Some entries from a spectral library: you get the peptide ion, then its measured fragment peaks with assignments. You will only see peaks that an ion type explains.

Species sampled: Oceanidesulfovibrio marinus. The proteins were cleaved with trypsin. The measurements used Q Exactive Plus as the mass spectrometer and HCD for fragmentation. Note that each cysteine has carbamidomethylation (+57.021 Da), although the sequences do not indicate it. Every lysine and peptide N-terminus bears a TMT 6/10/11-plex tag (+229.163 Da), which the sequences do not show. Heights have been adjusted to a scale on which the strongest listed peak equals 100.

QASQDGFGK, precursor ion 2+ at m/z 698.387
230.170; 52 (tag ion) / 330.233; 12 (a1) /
358.228; 42 (b1) / 376.275; 19 (y1) /
429.265; 20 (b2) / 580.365; 8 (y3) /
637.386; 100 (y4) / 644.355; 14 (b4) /
689.380; 21 (parent-18^2+) / 689.874; 39 (parent-17^2+) /
742.356; 4 (b5-17) / 752.413; 14 (y5) /
759.382; 67 (b5) / 967.503; 9 (y7) /
1020.490; 3 (b8) / 1038.539; 16 (y8)
Assignment confidence: 98%

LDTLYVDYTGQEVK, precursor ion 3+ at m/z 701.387
136.076; 100 (imm(Y)) / 186.087; 10 (int. GQ) /
215.102; 9 (int. VD) / 217.082; 8 (int. DT) /
230.170; 32 (tag ion) / 287.134; 6 (int. TGQ) /
343.254; 16 (b1) / 376.275; 80 (y1) /
378.165; 8 (int. YVD) / 458.280; 6 (b2) /
475.343; 51 (y2) / 559.328; 8 (b3) /
604.386; 32 (y3) / 672.412; 36 (b4) /
732.445; 10 (y4) / 789.466; 27 (y5) /
835.475; 36 (b5) / 890.513; 11 (y6) /
934.544; 14 (b6) / 1049.571; 38 (b7) /
1212.634; 6 (b8)
Assignment confidence: 99%

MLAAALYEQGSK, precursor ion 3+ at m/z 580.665
101.071; 15 (imm(Q)) / 136.076; 100 (imm(Y)) /
230.170; 19 (tag ion) / 315.691; 11 (y4-18^2+) /
376.275; 24 (y1) / 463.306; 21 (y2) /
520.328; 70 (y3) / 545.333; 11 (b3) /
616.368; 28 (b4) / 631.360; 12 (y4-17) /
648.387; 25 (y4) / 687.405; 74 (b5) /
759.421; 8 (y5-18) / 777.428; 13 (y5) /
800.490; 52 (b6)
Assignment confidence: 99%

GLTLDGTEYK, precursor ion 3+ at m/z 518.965
102.055; 24 (imm(E)) / 136.076; 51 (imm(Y)) /
230.170; 28 (tag ion) / 270.172; 7 (y2^2+) /
376.275; 100 (y1) / 400.275; 15 (b2) /
483.313; 12 (b3-18) / 501.323; 52 (b3) /
539.338; 97 (y2) / 614.407; 27 (b4) /
650.371; 11 (y3-18) / 668.381; 26 (y3) /
729.434; 29 (b5) / 786.455; 18 (b6) /
869.493; 12 (b7-18)
Assignment confidence: 99%

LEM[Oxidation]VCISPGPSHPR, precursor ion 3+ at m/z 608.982
110.071; 15 (imm(H)) / 133.043; 56 (imm(C(cam))) /
175.119; 12 (y1) / 201.123; 8 (int. IS) /
230.170; 14 (tag ion) / 272.171; 17 (y2) /
297.160; 13 (y5^2+) / 325.671; 13 (y6^2+) /
374.197; 46 (y7^2+) / 417.713; 12 (y8^2+) /
472.295; 12 (b2) / 593.314; 19 (y5) /
619.331; 38 (b3) / 650.335; 25 (y6) /
654.402; 9 (b4-64) / 718.399; 51 (b4) /
747.388; 100 (y7) / 814.431; 8 (b5-64) /
834.419; 38 (y8) / 878.429; 27 (b5) /
947.504; 10 (y9)
Assignment confidence: 99%